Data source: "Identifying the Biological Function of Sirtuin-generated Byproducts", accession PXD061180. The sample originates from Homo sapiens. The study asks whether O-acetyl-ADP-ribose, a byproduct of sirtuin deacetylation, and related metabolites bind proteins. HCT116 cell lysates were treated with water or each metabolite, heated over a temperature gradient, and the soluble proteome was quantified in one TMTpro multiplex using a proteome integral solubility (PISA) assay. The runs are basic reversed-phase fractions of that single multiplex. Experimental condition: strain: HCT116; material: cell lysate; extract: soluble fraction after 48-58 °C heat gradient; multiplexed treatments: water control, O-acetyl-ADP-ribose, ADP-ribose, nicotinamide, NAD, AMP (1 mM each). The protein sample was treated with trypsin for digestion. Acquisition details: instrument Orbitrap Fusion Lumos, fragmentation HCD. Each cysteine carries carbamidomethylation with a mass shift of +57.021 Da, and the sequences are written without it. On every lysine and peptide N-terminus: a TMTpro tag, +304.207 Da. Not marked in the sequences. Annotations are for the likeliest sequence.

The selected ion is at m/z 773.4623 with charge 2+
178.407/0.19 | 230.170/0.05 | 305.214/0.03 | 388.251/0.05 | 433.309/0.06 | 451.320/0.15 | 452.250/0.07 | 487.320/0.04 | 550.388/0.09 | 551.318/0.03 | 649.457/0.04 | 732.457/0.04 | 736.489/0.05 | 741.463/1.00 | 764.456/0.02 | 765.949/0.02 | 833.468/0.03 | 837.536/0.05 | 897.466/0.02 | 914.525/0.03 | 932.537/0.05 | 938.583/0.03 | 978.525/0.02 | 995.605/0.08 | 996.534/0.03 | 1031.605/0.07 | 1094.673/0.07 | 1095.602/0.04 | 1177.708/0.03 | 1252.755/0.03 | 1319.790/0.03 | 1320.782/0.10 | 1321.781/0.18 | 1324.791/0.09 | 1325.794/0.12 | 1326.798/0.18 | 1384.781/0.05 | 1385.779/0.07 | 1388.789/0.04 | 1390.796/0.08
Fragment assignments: y1 451.320, y2 550.388, y3 649.457, y4 736.489, y5 837.536, y6 938.583, y7 995.605, y8 1094.673, b1 452.250, b2 551.318, b6 897.466, b7 996.534, b8 1095.602, y1-H2O 433.309, b2-CH4SO 487.320, b6-CH4SO 833.468, b7-CH4SO 932.537, b7-H2O 978.525, b8-CH4SO 1031.605, precursor-CH4SO^2 741.463, precursor-H2O^2 764.456, tag ion 305.214
Potential peptides: {"M[+15.9949]VGTTSVVK": "99%"}
Calculated monoisotopic mass: 1544.9093 Da | Share of listed intensity explained: 60% | Bond coverage: 8 of 8 | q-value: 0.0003 | Protein's organism: Homo sapiens | Precursor neutral mass: 1544.910 Da | Order taken from the database: none